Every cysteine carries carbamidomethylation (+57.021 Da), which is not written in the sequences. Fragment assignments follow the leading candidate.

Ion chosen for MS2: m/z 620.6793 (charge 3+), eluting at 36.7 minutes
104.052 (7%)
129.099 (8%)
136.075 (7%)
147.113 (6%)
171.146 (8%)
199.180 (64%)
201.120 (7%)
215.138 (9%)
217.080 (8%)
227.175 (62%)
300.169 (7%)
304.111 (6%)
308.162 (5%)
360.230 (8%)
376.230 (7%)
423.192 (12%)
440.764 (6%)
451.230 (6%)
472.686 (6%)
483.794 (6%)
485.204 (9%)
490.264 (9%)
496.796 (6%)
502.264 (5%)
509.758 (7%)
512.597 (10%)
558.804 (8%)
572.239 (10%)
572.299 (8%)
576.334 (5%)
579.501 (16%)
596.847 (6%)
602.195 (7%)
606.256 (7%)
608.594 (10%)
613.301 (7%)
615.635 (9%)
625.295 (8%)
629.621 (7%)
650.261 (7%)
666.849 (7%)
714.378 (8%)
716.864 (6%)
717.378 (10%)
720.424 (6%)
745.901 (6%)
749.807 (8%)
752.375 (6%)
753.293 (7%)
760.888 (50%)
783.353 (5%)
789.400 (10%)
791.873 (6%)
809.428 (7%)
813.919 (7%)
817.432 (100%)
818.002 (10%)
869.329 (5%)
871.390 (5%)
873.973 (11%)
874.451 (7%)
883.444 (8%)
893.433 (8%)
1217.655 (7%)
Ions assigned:
- 147.11: y1+
- 199.18: a2+
- 215.14: TL internal
- 217.08: TD internal
- 227.18: b2+
- 502.26: y8++
- 558.80: y9++
- 666.85: y11++
- 717.38: y12++
- 752.38: y13-NH3++
- 760.89: y13++
- 817.43: y14++
- 873.97: y15++
- 1217.66: y10+
Proposed peptide: LILSTDTLEELKEIDK
Estimated probability: 99%
Error: +1.2 ppm
Bond coverage: 9 of 15
Residues the ladder does not order: E9-D15

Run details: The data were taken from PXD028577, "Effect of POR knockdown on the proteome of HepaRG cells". Sample source (organism): Homo sapiens. Sample conditions: strain: HepaRG; material: differentiated HepaRG cells. The digesting enzyme was trypsin. For these measurements the instrument was 6550 iFunnel Q-TOF LC/MS.